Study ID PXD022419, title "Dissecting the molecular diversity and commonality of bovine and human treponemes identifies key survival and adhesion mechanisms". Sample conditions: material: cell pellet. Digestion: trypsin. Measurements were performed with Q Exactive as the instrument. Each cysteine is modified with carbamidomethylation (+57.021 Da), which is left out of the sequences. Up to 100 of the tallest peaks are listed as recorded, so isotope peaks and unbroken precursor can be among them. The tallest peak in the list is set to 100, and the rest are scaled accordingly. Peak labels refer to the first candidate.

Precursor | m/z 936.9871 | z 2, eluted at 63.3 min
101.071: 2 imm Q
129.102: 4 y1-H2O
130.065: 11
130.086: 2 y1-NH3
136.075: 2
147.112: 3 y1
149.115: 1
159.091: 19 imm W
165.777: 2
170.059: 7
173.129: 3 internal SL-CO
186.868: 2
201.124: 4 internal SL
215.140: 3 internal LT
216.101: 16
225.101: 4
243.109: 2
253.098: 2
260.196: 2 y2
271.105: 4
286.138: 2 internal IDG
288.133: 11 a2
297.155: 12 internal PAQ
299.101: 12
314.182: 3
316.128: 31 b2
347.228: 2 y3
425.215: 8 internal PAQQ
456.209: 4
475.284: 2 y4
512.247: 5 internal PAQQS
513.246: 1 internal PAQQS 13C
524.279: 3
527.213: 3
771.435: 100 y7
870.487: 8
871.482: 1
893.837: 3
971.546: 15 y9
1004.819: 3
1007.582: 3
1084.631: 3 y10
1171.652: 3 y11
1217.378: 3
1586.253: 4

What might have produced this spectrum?
WEIDGTSLTVPAQQSLK
Confidence in the match: 0.99

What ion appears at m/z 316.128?
The m/z 316.128 peak is b2, meaning the first 2 residues (WE), charge 1+.

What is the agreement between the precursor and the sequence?
The calculated m/z comes out at 936.9887, for an error of -1.7 ppm.

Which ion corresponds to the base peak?
The peak at m/z 771.435 belongs to y7, i.e. the last 7 residues (PAQQSLK), charge 1+.

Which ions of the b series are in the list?
b2.